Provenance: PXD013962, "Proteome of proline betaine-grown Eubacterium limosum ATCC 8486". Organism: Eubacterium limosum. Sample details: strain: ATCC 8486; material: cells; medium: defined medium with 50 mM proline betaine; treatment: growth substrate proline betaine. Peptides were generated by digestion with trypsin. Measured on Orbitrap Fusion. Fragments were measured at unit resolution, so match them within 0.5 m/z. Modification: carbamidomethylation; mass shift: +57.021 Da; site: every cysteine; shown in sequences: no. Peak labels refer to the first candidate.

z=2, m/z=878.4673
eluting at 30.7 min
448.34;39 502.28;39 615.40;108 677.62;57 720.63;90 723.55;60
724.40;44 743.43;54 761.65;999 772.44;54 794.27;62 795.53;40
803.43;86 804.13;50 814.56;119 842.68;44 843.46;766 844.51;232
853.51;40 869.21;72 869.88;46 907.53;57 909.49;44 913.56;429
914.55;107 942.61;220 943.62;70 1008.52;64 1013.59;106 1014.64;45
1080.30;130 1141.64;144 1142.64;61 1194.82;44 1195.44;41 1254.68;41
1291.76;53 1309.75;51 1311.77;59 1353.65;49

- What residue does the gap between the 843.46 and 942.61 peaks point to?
  A difference of 99.15 is observed; it matches valine (V), residue mass 99.07.

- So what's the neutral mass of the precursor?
  The calculation (m/z − 1.00728) × 2 returns 1754.920 Da.

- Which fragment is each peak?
  761.65 y14^2+
843.46 y7
913.56 b9
844.51 y7 iso1
942.61 y8
1141.64 y10
814.56 b8
615.40 b6
914.55 b9 iso1
1013.59 y9
943.62 y8 iso1
1142.64 y10 iso1
1311.77 y12
743.43 b7
1014.64 y9 iso1

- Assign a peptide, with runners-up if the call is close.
  AYPLGIQAVPDEEVVR - 99%

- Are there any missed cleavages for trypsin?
  None were missed.